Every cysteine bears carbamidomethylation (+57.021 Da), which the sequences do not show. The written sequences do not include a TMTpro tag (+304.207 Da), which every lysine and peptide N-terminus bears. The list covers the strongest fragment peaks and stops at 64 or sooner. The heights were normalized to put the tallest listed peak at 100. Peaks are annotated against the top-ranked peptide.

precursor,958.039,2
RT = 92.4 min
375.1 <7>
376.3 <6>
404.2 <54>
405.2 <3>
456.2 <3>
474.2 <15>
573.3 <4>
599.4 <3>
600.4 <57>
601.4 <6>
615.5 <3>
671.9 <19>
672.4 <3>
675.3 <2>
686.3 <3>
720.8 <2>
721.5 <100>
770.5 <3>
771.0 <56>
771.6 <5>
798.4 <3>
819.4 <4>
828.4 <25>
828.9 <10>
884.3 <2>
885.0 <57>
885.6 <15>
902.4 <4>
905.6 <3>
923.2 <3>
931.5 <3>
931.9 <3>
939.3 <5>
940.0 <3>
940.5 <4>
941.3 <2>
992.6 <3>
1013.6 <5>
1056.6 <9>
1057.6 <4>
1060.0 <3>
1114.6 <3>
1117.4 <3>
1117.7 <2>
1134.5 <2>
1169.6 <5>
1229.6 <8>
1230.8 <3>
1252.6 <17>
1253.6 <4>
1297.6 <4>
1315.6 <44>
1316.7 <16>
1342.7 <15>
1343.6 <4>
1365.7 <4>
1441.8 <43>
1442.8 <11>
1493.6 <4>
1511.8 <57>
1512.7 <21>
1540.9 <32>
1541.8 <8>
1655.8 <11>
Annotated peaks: y3 = 375.1; y4 = 474.2; y5 = 573.3; y6 = 686.3; y8 = 902.4; y13 = 1315.6; y15 = 1511.8; b1 = 404.2; b3 = 600.4; b5 = 798.4; b8 = 1013.6; b9 = 1114.6; b10 = 1229.6; b11 = 1342.7; b12 = 1441.8; b13 = 1540.9; b14 = 1655.8; y4-H2O = 456.2; y8-H2O = 884.3; y13-H2O = 1297.6; a5 = 770.5; b1 13C = 405.2; b3 13C = 601.4; b10 13C = 1230.8; y13 13C = 1316.7; b11 13C = 1343.6; b12 13C = 1442.8; y15 13C = 1512.7; b13 13C = 1541.8
Plausible peptides:
1. VPVPTGSATDLVVDLQ - very high
Elemental formula: C79[13C]7H144N18[15N]2O28
Monoisotopic mass: 1914.0634 Da
Cleavages seen: 10 of 15
Source protein: NAD-dependent glyceraldehyde-3-phosphate dehydrogenase (KY5_1871c, A0A291Q5A1)
Position in protein: 235-250
Observed mass: 1914.063 Da

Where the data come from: The sample analysed here came from Streptomyces formicae. Experimental condition: material: whole-cell biomass; medium: SFM agar; time: 5 days growth. Peptides were produced with trypsin as the protease. Acquisition: CID on Orbitrap Eclipse. Expect fragment mass errors of up to 0.5 m/z.